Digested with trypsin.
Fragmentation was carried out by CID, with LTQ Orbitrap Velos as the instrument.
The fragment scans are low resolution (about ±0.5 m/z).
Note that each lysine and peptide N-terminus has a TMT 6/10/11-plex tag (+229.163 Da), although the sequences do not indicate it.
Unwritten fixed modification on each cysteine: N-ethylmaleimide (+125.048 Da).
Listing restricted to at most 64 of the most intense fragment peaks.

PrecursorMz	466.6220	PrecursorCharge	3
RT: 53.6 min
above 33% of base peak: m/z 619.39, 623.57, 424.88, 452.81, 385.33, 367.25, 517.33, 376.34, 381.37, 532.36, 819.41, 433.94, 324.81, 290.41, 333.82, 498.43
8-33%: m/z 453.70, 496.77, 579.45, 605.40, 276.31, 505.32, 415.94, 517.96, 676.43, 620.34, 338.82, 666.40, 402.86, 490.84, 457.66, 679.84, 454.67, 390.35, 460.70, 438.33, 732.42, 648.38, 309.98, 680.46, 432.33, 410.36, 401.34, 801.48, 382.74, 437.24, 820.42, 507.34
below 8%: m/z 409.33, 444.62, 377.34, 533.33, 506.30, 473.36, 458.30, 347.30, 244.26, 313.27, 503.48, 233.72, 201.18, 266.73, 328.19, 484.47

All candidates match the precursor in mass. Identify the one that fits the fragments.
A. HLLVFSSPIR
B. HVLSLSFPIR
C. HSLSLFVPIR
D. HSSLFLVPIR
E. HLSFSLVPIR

HVLSLSFPIR, labeled B. b and y ions matched: 4 for A, 17 for B, 7 for C, 8 for D and 8 for E.

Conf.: very high
Fragment ions:
y3: 385.33
y4: 532.36
y4++: 266.73
y5: 619.39
y6: 732.42
y7: 819.41
y7++: 410.36
b2++: 233.72
b3: 579.45
b3++: 290.41
b4: 666.40
b4++: 333.82
b5++: 390.35
b6++: 433.94
y7-H2O: 801.48
b4-H2O: 648.38
b7-H2O++: 498.43
a2: 438.33
b7++ or y9-H2O++: 507.34
prec-H2O+++: 460.70
y4 isotope: 533.33
y5 isotope: 620.34
y7 isotope: 820.42